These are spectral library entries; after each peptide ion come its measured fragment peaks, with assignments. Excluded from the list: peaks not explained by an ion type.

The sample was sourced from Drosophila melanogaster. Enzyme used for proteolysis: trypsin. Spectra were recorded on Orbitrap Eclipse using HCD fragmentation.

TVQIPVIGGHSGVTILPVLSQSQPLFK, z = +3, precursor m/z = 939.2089
[169.133,13%] [internal-PV-CO]
[173.128,26%] [a2]
[197.128,19%] [internal-PV]
[201.123,21%] [b2]
[211.144,5%] [internal-IP]
[214.155,13%] [internal-QI-CO]
[228.134,5%] [internal-VQ]
[242.149,13%] [internal-QI]
[270.182,4%] [internal-VIG]
[294.181,7%] [y2]
[310.213,9%] [internal-IPV]
[329.182,93%] [b3]
[397.244,5%] [internal-PVLS]
[414.271,8%] [a4]
[442.266,20%] [b4]
[504.318,42%] [y4]
[561.313,7%] [internal-PVIGGH]
[615.352,5%] [y5-NH3]
[622.355,12%] [y11^2]
[664.870,6%] [b14-H2O^2]
[673.874,4%] [b14^2]
[719.407,15%] [y6]
[847.468,8%] [y7]
[934.498,33%] [y8]
[1047.583,25%] [y9]
[1179.171,7%] [y23-NH3^2]
[1187.678,36%] [y23^2]
[1226.684,4%] [y11-NH3]
[1243.704,100%] [y11]
[1346.740,4%] [b14]
[1356.786,16%] [y12]
[1459.827,10%] [b15]
[1570.918,6%] [y14]
[1571.924,7%] [y14 M+1]
[1572.911,21%] [b16]
Estimated probability: 99%

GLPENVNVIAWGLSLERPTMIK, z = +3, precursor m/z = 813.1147
[159.092,28%] [imm(W)]
[171.113,13%] [b2]
[186.124,23%] [internal-NV-CO]
[199.108,42%] [internal-PT]
[214.119,33%] [internal-NV]
[227.103,59%] [internal-PE]
[260.197,12%] [y2]
[327.203,14%] [internal-NVI]
[328.162,11%] [internal-NVN]
[341.145,78%] [internal-PEN]
[398.241,11%] [internal-NVIA]
[427.231,11%] [internal-NVNV]
[440.214,36%] [internal-PENV]
[554.257,22%] [internal-PENVN]
[589.338,15%] [y5]
[622.856,14%] [y11^2]
[653.326,44%] [internal-PENVNV]
[715.895,33%] [y12^2]
[745.438,14%] [y6]
[751.412,57%] [y13^2]
[756.412,100%] [y20^3]
[807.956,69%] [y14^2]
[857.488,31%] [y15^2]
[874.481,17%] [y7]
[914.510,78%] [y16^2]
[964.045,32%] [y17^2]
[987.566,20%] [y8]
[1021.066,59%] [y18^2]
[1074.598,56%] [y9]
[1085.588,34%] [y19^2]
[1134.114,33%] [y20^2]
[1187.681,21%] [y10]
[1244.703,82%] [y11]
[1430.783,54%] [y12]
[1501.821,68%] [y13]
[1614.904,33%] [y14]
Estimated probability: 99%

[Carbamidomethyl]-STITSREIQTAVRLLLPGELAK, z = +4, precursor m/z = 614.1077
[173.092,11%] [internal-TA]
[199.181,5%] [internal-LL-CO]
[218.114,7%] [a2]
[218.150,11%] [y2]
[227.175,3%] [internal-LL]
[228.098,16%] [b2-H2O]
[246.108,10%] [b2]
[284.125,6%] [internal-PGE]
[307.680,4%] [y6^2]
[331.234,7%] [y3]
[341.182,5%] [b3-H2O]
[397.209,3%] [internal-LPGE]
[640.408,3%] [y12^2]
[690.932,12%] [y13^2]
[699.079,76%] [y19^3]
[727.437,4%] [y7]
[736.774,100%] [y20^3]
[754.961,9%] [y14^2]
[770.456,26%] [y21^3]
[832.415,3%] [b7]
[863.994,3%] [b15^2]
[920.535,4%] [b16^2]
[1062.094,3%] [b19^2]
[1062.595,4%] [b19^2 M+1]
Estimated probability: 85%